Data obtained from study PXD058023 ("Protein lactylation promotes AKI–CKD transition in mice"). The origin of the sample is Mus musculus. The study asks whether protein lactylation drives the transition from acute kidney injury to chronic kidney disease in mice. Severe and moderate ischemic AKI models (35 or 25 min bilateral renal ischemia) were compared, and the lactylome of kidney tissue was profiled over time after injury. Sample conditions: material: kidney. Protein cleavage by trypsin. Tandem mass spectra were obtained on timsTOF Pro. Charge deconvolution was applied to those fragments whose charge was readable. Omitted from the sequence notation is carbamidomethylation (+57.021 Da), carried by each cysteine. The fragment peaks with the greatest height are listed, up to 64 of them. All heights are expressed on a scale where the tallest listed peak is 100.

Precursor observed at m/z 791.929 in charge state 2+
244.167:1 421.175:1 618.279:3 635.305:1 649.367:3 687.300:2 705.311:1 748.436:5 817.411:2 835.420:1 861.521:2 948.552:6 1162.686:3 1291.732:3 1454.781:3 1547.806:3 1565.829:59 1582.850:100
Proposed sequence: QYEK[hydroxyisobutyryl]SIVNYKPK - probable
Modifications: hydroxyisobutyrylation on K4
Formula: C73H115N17O22
Monoisotopic mass: 1581.8403 Da
Matched intensity: 68%
Bonds covered: 8 of 11
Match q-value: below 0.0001
From protein: Alpha-actinin-1 (Actn1, Q7TPR4)
Protein positions: 673-684
Explained peaks: y2 = 244.167, b3 = 421.175, b4-NH3 = 618.279, b4 = 635.305, y5 = 649.367, b5-NH3 = 705.311, y6 = 748.436, b6-H2O = 817.411, b6 = 835.420, y7 = 861.521, y8 = 948.552, y9 = 1162.686, y10 = 1291.732, y11 = 1454.781, p = 1582.850